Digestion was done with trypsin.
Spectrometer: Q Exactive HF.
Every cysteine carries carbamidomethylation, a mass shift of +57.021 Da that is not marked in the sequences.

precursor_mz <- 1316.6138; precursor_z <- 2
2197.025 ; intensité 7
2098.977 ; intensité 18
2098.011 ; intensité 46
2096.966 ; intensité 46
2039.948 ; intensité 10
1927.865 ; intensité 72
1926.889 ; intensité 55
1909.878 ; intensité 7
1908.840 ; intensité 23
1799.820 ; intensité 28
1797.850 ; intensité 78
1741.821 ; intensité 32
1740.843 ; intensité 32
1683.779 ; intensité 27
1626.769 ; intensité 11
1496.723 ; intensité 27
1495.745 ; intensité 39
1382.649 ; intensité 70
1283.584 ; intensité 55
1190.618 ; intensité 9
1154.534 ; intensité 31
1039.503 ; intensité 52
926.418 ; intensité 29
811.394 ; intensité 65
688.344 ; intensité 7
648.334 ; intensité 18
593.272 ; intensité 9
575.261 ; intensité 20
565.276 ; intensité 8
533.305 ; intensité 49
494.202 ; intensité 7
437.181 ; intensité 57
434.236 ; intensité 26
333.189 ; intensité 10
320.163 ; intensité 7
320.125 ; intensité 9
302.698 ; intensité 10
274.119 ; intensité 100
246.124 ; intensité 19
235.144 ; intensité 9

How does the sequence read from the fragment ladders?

The precursor at m/z 1316.6138, charge 2+, has a neutral mass of 2631.213 Da.

The y-ion series, read from the C-terminus, with a start of 19.018 (water plus a proton):
y? 333.189: +314.171 = a gap that fits K + W (order open)
y? 434.236: +101.047 = T
y? 533.305: +99.069 = V
y? 648.334: +115.029 = D
y? 811.394: +163.060 = Y
y? 926.418: +115.024 = D
y? 1039.503: +113.085 = L/I
y? 1154.534: +115.031 = D
y? 1283.584: +129.050 = E
y? 1382.649: +99.065 = V
y? 1495.745: +113.096 = L/I
y? 1626.769: +131.024 = M
y? 1683.779: +57.010 = G
y? 2039.948: +356.169 = an unresolved gap
y? 2096.966: +57.018 = G
Between the last y ion and the whole peptide (MH+): 535.25 = an unresolved gap

b ladder (N-terminus first), start = proton (1.007):
b2 274.119: +273.112 = a gap that fits C(+57.02) + L/I, or S + W (order open)
b3 437.181: +163.062 = Y
b? 593.272: +156.091 = a gap that fits R, or G + V (order open)

From b 437.181, y 2096.966 and the neutral mass: 99.08 = V

Sequence with mass gaps: [gap 273.112]YVG[gap 356.169]GMLVEDLDYDVT[gap 314.171]. Any L could be I.

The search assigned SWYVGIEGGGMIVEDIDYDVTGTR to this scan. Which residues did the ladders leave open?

The gap of 273.112 is SW, calculated 273.111.
The gap of 356.169 is IEGG, calculated 356.170.
The gap of 314.171 is GTR, calculated 314.170.
Total: 2631.216 Da calculated, 2631.213 Da from the precursor.

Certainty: high
What each peak is: 246.124 is a2; 274.119 is b2; 320.163 is int. YVG; 333.189 is y3; 434.236 is y4; 437.181 is b3; 533.305 is y5; 565.276 is a5; 575.261 is b5-H2O; 593.272 is b5; 648.334 is y6; 688.344 is b6-H2O; 811.394 is y7; 926.418 is y8; 1039.503 is y9; 1154.534 is y10; 1283.584 is y11; 1382.649 is y12; 1495.745 is y13; 1626.769 is y14; 1683.779 is y15; 1740.843 is y16; 1797.850 is y17; 1908.840 is y18-H2O; 1909.878 is y18-NH3; 1926.889 is y18; 2039.948 is y19; 2096.966 is y20